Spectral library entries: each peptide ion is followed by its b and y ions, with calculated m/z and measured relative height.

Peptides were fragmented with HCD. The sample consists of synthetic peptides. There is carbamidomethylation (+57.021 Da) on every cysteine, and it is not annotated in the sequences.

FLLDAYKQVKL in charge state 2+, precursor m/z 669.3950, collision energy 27
> 132.102 3 = y1
> 260.197 41 = y2
> 261.160 100 = b2
> 374.244 7 = b3
> 425.263 4 = y7++
> 482.777 10 = y8++
> 487.324 7 = y4
> 489.271 12 = b4
> 490.266 4 = b8++
> 539.319 79 = y9++
> 560.308 9 = b5
> 595.861 24 = y10++
> 603.848 13 = b10++
> 615.419 17 = y5
> 723.371 7 = b6
> 778.482 23 = y6
> 849.519 29 = y7
> 851.466 5 = b7
> 964.546 68 = y8
> 979.525 20 = b8
> 1077.630 88 = y9
> 1078.593 94 = b9

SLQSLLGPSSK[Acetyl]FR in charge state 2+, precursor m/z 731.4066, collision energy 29
> 175.119 2 = y1
> 201.123 8 = b2
> 322.187 2 = y2
> 329.182 12 = b3
> 382.208 1 = y6++
> 416.214 7 = b4
> 467.261 1 = y8++
> 492.293 1 = y3
> 529.298 6 = b5
> 579.325 3 = y4
> 631.349 1 = y11++
> 642.382 3 = b6
> 666.357 1 = y5
> 699.404 2 = b7
> 763.410 42 = y6
> 820.431 100 = y7
> 933.515 63 = y8
> 1046.599 9 = y9
> 1133.631 21 = y10
> 1261.690 2 = y11

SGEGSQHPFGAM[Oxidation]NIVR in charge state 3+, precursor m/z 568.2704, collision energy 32
> 145.061 59 = b2
> 175.119 15 = y1
> 274.103 15 = b3
> 274.187 13 = y2
> 324.679 3 = y5++
> 331.125 2 = b4
> 387.271 6 = y3
> 462.242 2 = y8++
> 501.314 21 = y4
> 510.768 24 = y9++
> 579.298 17 = y10++
> 643.327 3 = y11++
> 648.350 13 = y5
> 686.843 10 = y12++
> 715.354 89 = y13++
> 719.387 4 = y6
> 776.408 40 = y7
> 779.875 24 = y14++
> 808.386 31 = y15++
> 923.477 15 = y8
> 1020.530 100 = y9
> 1055.454 1 = b11
> 1157.588 7 = y10